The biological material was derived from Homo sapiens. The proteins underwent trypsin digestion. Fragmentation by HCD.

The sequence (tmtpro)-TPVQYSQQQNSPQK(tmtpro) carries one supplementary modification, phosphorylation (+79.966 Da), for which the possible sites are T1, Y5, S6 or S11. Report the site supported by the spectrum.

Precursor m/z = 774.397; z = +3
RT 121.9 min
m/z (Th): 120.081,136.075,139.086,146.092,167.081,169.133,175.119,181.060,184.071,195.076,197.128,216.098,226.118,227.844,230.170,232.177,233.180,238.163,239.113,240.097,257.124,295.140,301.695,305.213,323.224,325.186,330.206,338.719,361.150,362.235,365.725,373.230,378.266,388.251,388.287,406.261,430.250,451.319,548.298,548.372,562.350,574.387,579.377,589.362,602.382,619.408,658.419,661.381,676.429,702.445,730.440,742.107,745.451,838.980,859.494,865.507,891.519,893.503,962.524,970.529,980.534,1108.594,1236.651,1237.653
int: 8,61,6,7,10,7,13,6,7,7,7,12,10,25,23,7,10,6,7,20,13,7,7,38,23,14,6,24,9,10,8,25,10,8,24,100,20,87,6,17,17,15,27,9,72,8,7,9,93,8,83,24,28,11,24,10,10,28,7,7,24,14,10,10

S11 bears the modification, and the peptide is (tmtpro)-TPVQYSQQQNS(ph)PQK(tmtpro). There is a fit between b6 at 980.534, b7 at 1108.594 and b8 at 1236.651 and S11, and none between b6 at 980.534, b7 at 1108.594 and b8 at 1236.651 and S6. With the modification on S11 there is a fit to b5 at 893.503, b6 at 980.534 and b7 at 1108.594; with it on Y5 there is not. The modification must be on S11, not on T1, to fit b1 at 406.261, b3 at 602.382 and b4 at 730.440.

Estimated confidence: 99%
Matched peaks: 406.26 = b1, 676.43 = y3, 451.32 = y1, 730.44 = b4, 602.38 = b3, 136.08 = imm. Y, 305.21 = tag ion, 745.45 = y4-H3PO4, 893.50 = b5, 579.38 = y2, 373.23 = y4-H3PO4^2+, 859.49 = y5-H3PO4, 980.53 = b6, 338.72 = y3^2+, 430.25 = y5-H3PO4^2+, 562.35 = y2-NH3, 574.39 = a3, 325.19 = int. PVQ, 1108.59 = b7, 257.12 = int. QQ, 216.10 = int. SQ, 865.51 = a5, 226.12 = int. PQ, 1237.65 = b8 isotope, 1236.65 = b8, 378.27 = a1, 702.45 = a4, 169.13 = int. PV-CO, 962.52 = b6-H2O, 658.42 = y3-H2O, 197.13 = int. PV, 330.21 = y3-NH3^2+